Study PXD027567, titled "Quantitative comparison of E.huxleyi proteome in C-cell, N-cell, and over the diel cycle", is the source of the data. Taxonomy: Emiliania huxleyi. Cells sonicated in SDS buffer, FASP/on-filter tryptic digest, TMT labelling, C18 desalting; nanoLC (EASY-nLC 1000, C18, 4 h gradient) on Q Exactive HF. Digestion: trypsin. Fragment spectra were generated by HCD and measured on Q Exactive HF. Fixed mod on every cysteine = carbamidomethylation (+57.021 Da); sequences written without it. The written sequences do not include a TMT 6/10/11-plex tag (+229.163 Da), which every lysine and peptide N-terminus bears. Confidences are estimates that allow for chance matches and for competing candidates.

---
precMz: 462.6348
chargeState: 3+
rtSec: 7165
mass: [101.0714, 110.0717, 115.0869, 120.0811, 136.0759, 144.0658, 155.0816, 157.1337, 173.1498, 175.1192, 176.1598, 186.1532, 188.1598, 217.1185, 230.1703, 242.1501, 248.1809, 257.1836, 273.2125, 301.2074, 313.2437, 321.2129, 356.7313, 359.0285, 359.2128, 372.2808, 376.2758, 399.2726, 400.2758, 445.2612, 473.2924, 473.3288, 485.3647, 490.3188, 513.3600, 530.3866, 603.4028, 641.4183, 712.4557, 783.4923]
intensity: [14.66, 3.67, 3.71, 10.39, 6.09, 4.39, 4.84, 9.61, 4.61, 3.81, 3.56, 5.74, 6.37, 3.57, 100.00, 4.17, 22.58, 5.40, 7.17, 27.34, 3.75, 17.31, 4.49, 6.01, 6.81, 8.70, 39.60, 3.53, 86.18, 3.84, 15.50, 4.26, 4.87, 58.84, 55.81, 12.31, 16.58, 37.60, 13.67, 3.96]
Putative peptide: AVIQAAINK (confidence 0.99)
Modifications: only the fixed ones | Chemical formula: C57[13C]8H114N14[15N]2O16 | Calculated monoisotopic mass: 1384.8808 Da | Bonds covered: 8 of 8 | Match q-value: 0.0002 | Source protein: Mitochondrial import inner membrane translocase subunit (EMIHUDRAFT_64409, R1CW10) | Residues: 25-33
Explained peaks: whole tag 230.1703, b2 400.2758, y2 490.3188, b3 513.3600, y1 376.2758, b4 641.4183, b1 301.2074, y3 603.4028, y2-NH3 473.2924, Imm-Q 101.0714, b5 712.4557, a2 372.2808, a1 273.2125, a3 485.3647, int. IQ 242.1501, b6 783.4923